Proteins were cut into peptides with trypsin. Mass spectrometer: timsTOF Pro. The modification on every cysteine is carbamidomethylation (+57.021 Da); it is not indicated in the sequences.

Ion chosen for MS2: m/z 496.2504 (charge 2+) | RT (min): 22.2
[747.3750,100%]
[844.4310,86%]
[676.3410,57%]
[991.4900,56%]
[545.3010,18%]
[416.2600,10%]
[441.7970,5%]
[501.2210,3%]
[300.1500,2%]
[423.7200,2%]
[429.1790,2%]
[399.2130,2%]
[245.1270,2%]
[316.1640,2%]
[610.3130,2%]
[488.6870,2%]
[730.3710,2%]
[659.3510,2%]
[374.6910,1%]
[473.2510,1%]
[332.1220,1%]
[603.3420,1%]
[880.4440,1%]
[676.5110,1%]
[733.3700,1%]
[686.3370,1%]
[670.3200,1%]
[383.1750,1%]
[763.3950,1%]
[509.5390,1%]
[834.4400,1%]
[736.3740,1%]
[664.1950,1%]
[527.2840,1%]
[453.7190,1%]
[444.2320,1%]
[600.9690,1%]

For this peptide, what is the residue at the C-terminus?
Residue: arginine (R).

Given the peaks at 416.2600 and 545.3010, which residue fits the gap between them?
The two peaks differ by 129.0410; this matches glutamate (E), residue mass 129.0426.

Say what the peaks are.
mz,ion
416.2600,y(4)
545.3010,y(5) +E
676.3410,y(6) +M
747.3750,y(7) +A
844.4310,y(8) +P
245.1270,b(2) +FP
316.1640,b(3) +A
429.1790,internal-PAME

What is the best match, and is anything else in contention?
FPAMEAVAR (prob. 99%)

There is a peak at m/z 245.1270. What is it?
m/z 245.1270 is labelled b(2), which refers to the first 2 residues (FP), charge 1+.

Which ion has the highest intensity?
m/z 747.3750 represents y(7), namely the last 7 residues (AMEAVAR), charge 1+.

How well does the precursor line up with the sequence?
Against the calculated m/z of 496.2551, the error is -9.5 ppm.

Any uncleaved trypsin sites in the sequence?
No missed cleavages.